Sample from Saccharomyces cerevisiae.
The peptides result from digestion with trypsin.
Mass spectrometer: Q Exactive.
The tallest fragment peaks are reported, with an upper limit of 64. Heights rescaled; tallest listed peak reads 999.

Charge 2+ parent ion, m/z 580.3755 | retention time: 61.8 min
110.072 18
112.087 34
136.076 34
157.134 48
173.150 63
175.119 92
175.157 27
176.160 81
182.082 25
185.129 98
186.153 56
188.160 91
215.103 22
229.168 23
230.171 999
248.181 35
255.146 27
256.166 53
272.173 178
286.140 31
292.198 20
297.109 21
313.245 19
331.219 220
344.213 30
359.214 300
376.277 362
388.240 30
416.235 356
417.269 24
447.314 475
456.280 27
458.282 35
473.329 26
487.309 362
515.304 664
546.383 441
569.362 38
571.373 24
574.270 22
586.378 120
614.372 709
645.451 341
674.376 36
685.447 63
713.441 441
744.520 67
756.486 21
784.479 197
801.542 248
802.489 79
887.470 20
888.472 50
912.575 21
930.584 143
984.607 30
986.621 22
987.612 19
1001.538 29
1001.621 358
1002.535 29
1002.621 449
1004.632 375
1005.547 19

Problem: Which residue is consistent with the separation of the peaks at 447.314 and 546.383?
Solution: The residue matching the gap of 99.069 is valine (V), residue mass 99.068.

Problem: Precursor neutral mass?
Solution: Result 1158.736 Da; calc: (m/z − 1.00728) × 2.

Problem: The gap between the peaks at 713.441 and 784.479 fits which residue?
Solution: Gap 71.038: alanine (A), residue mass 71.037.

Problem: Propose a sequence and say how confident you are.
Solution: (tmt)-EGVVVAK(tmt) (secure)

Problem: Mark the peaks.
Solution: 230.171 (intact tag), 256.166 (internal GVV), 331.219 (a1), 359.214 (b1), 376.277 (y1), 388.240 (a2), 416.235 (b2), 447.314 (y2), 487.309 (a3), 515.304 (b3), 546.383 (y3), 571.373 (parent-H2O++), 586.378 (a4), 614.372 (b4), 645.451 (y4), 685.447 (a5), 713.441 (b5), 744.520 (y5), 756.486 (a6), 784.479 (b6), 801.542 (y6)

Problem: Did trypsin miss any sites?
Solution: Zero.